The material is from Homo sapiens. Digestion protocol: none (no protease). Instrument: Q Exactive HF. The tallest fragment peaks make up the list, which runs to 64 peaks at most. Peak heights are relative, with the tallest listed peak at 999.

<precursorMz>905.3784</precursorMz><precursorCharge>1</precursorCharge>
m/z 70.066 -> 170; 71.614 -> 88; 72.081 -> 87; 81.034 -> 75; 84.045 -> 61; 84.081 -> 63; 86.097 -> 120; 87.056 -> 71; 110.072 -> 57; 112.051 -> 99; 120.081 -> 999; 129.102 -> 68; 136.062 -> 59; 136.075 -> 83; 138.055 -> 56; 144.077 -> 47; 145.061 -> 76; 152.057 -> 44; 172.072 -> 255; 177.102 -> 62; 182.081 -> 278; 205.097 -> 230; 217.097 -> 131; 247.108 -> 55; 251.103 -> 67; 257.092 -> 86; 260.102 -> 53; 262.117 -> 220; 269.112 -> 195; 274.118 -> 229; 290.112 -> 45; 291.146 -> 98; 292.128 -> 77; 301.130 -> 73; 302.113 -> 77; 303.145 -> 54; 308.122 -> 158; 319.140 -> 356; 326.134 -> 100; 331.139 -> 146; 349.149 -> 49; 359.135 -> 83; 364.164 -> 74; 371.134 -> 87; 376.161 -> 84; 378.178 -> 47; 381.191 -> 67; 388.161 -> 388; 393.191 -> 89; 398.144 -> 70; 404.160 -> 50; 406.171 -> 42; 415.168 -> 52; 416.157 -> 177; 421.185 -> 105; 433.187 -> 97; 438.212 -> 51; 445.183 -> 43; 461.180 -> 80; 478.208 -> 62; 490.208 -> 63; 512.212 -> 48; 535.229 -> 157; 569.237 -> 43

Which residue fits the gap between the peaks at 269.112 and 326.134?
The two peaks differ by 57.022; this matches glycine (G), residue mass 57.021.

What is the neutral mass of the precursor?
With 1.00728 as the proton mass, (m/z − 1.00728) × 1 = 904.371 Da.

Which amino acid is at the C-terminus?
Tyrosine (Y).

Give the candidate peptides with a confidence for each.
NGFGGFGSY
P(correct): 0.99
Alternatives: none found

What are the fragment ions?
87.056 [a1] | 120.081 [imm(F)] | 136.075 [imm(Y)] | 144.077 [a2] | 145.061 [int. GS] | 172.072 [b2] | 177.102 [int. GF-CO] | 182.081 [y1] | 205.097 [int. GF] | 251.103 [y2-H2O] | 262.117 [int. GFG] | 269.112 [y2] | 274.118 [int. FGS-H2O] | 291.146 [a3] | 292.128 [int. FGS] | 308.122 [y3-H2O] | 319.140 [b3] | 326.134 [y3] | 349.149 [int. GFGS] | 359.135 [b4-NH3] | 376.161 [b4] | 415.168 [b5-H2O] | 416.157 [b5-NH3] | 433.187 [b5] | 512.212 [y5-H2O] | 569.237 [y6-H2O]

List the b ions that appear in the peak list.
b2, b3, b4 and b5.

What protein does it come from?
Heterogeneous nuclear ribonucleoprotein A0 (HNRNPA0, Q13151), residues 250 to 258.

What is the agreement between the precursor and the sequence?
Theory gives m/z 905.3788; the error is then -0.5 ppm.

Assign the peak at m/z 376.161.
The m/z 376.161 peak is b4, meaning the first 4 residues (NGFG), charge 1+.